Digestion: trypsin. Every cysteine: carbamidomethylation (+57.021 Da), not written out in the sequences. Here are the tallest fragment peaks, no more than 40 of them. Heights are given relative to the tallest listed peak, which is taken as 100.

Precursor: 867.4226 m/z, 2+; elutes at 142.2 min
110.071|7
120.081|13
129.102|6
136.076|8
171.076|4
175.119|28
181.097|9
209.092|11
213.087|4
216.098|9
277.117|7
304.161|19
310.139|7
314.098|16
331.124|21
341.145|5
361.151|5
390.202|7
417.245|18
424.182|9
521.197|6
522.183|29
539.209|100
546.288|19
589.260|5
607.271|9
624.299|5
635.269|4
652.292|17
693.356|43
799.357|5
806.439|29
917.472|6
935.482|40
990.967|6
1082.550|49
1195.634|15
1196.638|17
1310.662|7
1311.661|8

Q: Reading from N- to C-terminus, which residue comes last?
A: Arginine (R).

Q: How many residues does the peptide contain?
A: 14 residues.

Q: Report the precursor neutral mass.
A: The m/z less the proton mass (1.00728), all multiplied by 2, is 1732.831 Da.

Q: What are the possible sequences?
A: (pyro)-QPTNDLFEIFEIER
Est. probability: 99%

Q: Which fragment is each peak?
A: 539.209 = b5 | 1082.550 = y8 | 693.356 = y5 | 935.482 = y7 | 522.183 = b5-NH3 | 806.439 = y6 | 175.119 = y1 | 331.124 = internal TND | 546.288 = y4 | 304.161 = y2 | 417.245 = y3 | 652.292 = b6 | 1196.638 = y9 isotope | 1195.634 = y9 | 120.081 = imm(F) | 209.092 = b2 | 216.098 = internal TN | 181.097 = a2 | 424.182 = b4 | 1311.661 = y10 isotope | 390.202 = internal LFE | 310.139 = b3 | 1310.662 = y10 | 277.117 = internal FE | 521.197 = b5-H2O | 917.472 = y7-H2O | 624.299 = a6 | 799.357 = b7 | 635.269 = b6-NH3

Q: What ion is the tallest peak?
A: mz=539.209; ion=b5; description=the first 5 residues (QPTND), charge 1+

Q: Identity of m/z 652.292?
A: At m/z 652.292: b6, corresponding to the first 6 residues (QPTNDL), charge 1+.

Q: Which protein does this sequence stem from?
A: Nephronectin (Npnt, Q91V88), residues 390 to 403.

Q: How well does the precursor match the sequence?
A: Theoretical m/z = 867.4227, thus error = -0.1 ppm.